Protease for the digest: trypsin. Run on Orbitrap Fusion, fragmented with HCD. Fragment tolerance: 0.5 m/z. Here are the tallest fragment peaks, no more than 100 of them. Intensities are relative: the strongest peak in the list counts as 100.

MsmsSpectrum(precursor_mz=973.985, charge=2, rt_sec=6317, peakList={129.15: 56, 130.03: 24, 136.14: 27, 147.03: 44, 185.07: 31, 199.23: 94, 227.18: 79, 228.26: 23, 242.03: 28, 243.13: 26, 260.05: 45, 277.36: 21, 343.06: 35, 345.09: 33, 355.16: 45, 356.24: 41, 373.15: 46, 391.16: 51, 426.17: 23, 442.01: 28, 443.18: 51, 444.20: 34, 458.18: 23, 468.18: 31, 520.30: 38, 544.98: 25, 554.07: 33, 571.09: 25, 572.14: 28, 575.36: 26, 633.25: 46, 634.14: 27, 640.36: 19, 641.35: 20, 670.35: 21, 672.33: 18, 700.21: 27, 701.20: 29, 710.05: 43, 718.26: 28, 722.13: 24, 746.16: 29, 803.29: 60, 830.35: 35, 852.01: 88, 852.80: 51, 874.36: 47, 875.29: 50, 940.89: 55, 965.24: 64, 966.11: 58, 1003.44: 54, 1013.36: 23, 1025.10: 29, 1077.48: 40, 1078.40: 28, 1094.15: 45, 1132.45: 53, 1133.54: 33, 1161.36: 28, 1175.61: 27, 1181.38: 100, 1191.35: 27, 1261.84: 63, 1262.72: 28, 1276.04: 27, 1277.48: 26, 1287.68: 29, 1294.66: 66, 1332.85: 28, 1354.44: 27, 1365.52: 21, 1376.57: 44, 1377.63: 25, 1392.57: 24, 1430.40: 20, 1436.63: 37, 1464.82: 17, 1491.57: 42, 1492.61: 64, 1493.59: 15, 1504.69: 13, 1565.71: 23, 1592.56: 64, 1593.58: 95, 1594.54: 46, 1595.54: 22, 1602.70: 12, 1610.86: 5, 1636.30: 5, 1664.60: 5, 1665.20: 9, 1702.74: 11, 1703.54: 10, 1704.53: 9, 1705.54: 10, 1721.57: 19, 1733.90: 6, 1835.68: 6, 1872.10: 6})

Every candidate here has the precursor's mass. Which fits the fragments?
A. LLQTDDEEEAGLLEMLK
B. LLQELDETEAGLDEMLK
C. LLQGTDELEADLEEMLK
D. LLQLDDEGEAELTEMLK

A.

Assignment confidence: 99%
Fragment ions:
147.03  y(1)
227.18  b(2)
242.03  y(2)-H2O
260.05  y(2)
355.16  b(3)
373.15  y(3)-H2O
391.16  y(3)
520.30  y(4)
571.09  b(5)
633.25  y(5)
746.16  y(13)++ or y(6)
803.29  y(7)
874.36  y(8)
965.24  prec-H2O++
1003.44  y(9)
1132.45  y(10)
1133.54  y(10) M+1
1376.57  y(12)
1377.63  y(12) M+1
1491.57  y(13)
1592.56  y(14)
1702.74  y(15)-H2O